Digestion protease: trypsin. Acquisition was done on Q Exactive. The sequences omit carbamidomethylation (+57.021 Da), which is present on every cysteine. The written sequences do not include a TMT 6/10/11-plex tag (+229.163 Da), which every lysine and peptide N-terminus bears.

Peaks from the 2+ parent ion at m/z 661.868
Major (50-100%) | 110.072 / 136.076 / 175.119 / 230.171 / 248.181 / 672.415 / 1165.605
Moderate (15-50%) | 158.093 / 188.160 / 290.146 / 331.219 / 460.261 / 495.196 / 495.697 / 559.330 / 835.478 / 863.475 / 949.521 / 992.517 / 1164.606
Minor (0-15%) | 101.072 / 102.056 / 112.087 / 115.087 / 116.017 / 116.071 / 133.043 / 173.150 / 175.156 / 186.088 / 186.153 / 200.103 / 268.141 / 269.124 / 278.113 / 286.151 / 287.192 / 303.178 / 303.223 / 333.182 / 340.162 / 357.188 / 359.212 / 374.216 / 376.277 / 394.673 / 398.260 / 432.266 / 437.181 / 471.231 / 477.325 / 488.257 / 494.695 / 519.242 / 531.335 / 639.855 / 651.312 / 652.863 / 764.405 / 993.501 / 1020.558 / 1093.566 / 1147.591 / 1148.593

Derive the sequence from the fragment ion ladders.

For the precursor at m/z 661.868 in charge state 2+, the neutral mass is 1321.721 Da.

y ladder (C-terminus first), start = water + proton (19.018):
y1 175.119: +156.101 = R
y2 303.178: +128.059 = Q
y3 374.216: +71.038 = A
y4 488.257: +114.041 = N
y6 764.405: +276.148 = tentatively L/I + Y, order unknown
y7 863.475: +99.070 = V
y8 992.517: +129.042 = E
Spacing between the final y ion and MH+: 330.21 = T with the terminal +229.16

Stepping through the b ions from the N-terminus, beginning from a proton (1.007):
b1 331.219: +330.212 = T with the terminal +229.16
b2 460.261: +129.042 = E
b3 559.330: +99.069 = V
b4 672.415: +113.085 = L/I
b5 835.478: +163.063 = Y
b6 949.521: +114.043 = N
b7 1020.558: +71.037 = A
Remaining mass between the last b ion and MH+ - H2O: 284.16 = tentatively Q + R, order unknown

TEVLYNAQR is the matched peptide, and its calculated mass is 1321.719 Da. Note that the steps do not separate L from I.

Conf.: very high
Peak assignments: 230.171 (tag ion) | 175.119 (y1) | 136.076 (imm. Y) | 672.415 (b4) | 559.330 (b3) | 460.261 (b2) | 158.093 (y1-NH3) | 835.478 (b5) | 331.219 (b1) | 863.475 (y7) | 949.521 (b6) | 992.517 (y8) | 764.405 (y6) | 286.151 (y2-NH3) | 112.087 (imm. R-NH3) | 303.223 (a1) | 652.863 (prec-H2O++) | 101.072 (imm. Q) | 432.266 (a2) | 278.113 (int YN) | 1020.558 (b7) | 471.231 (y4-NH3) | 531.335 (a3) | 357.188 (y3-NH3) | 374.216 (y3) | 200.103 (int AQ) | 102.056 (imm. E) | 186.088 (int NA) | 303.178 (y2) | 488.257 (y4)